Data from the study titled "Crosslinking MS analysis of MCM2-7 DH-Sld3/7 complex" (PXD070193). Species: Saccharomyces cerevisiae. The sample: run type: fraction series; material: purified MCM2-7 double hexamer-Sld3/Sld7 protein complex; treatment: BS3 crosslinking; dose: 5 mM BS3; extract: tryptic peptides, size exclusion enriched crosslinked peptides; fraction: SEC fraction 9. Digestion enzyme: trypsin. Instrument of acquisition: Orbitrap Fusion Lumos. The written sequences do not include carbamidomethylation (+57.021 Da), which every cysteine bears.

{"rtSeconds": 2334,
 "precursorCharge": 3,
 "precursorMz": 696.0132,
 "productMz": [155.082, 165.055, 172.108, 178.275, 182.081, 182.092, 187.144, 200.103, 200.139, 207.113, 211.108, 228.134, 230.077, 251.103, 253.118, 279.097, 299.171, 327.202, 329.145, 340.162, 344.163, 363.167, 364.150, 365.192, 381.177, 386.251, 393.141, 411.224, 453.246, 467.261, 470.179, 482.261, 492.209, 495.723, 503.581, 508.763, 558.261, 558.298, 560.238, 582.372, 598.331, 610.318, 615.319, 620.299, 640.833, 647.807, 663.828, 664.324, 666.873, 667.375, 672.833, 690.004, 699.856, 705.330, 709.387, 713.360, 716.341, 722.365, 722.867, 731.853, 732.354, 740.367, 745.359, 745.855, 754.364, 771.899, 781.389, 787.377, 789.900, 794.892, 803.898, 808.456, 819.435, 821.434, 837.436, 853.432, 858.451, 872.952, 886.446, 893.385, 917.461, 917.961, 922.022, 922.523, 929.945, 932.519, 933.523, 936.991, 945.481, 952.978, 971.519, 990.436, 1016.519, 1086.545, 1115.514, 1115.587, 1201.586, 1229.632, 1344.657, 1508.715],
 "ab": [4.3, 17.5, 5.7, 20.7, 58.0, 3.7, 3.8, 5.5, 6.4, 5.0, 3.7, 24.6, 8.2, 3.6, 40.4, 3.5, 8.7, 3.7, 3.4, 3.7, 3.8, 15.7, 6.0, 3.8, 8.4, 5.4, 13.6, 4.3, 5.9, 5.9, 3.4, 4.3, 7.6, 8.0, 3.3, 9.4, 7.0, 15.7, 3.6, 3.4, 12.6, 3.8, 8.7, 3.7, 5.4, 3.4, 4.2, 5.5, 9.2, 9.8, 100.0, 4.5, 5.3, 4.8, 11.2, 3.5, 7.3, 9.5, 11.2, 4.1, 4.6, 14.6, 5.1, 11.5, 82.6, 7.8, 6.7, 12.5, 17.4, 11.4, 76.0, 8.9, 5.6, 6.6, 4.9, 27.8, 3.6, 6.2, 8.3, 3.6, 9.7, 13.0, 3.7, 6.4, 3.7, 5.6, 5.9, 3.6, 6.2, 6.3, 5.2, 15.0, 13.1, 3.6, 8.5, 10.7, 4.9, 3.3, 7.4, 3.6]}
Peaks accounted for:
- 182.081: y1
- 253.118: y2
- 381.177: y3
- 386.251: b3
- 582.372: b5
- 945.481: b8
- 1016.519: b9
- 508.763: b9++
- 1115.587: b10
- 558.298: b10++
- 1229.632: b11
- 615.319: b11++
- 1344.657: b12
- 672.833: b12++
- 754.364: b13++
- 803.898: b14++
- 853.432: b15++
- 917.461: b16++
- 952.978: b17++
- 363.167: y3-H2O
- 364.150: y3-NH3
- 663.828: b12-H2O++
- 664.324: b12-NH3++
- 745.359: b13-H2O++
- 745.855: b13-NH3++
- 794.892: b14-H2O++
- 690.004: precursor-H2O+++
- 172.108: internal-QA-CO
- 200.103: internal-QA
- 200.139: internal-VQ-CO
- 228.134: internal-VQ
- 230.077: internal-ND
- 251.103: internal-DY-CO
- 279.097: internal-DY
- 299.171: internal-VQA
- 327.202: internal-VVQ
- 329.145: internal-VND
- 344.163: internal-PVM[+15.9949]
- 393.141: internal-NDY
- 492.209: internal-VNDY
- 560.238: internal-PVM[+15.9949]SE
- 917.961: b16++ iso1
Best hit: TKRPVM[+15.9949]SEAVNDYVVQAY
Conf.: 98%
Elemental formula: C91H144N24O30S
Calculated monoisotopic mass: 2085.0201 Da
Matched intensity: 63%
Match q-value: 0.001
Protein match: DNA replication licensing factor MCM7 (MCM7, P38132)
Protein positions: 647-664
Precursor neutral mass: 2085.018 Da
Specificity: one end was not made by the enzyme
Order taken from the database: T1-R3, P4-V5, M6-E8